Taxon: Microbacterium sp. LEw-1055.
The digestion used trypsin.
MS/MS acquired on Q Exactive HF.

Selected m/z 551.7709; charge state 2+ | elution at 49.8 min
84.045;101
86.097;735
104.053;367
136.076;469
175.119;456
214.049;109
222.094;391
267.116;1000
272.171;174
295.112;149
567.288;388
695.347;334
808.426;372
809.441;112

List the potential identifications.
MYLQYAASR
Assignment confidence: 0.99

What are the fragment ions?
84.045	imm. Q-NH3
86.097	imm. L/I
104.053	imm. M
136.076	imm. Y
175.119	y1
267.116	a2
295.112	b2
567.288	y5
695.347	y6
808.426	y7

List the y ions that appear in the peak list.
y1, y5, y6 and y7.

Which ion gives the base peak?
m/z 267.116 is a2: the first 2 residues (MY), charge 1+, minus CO.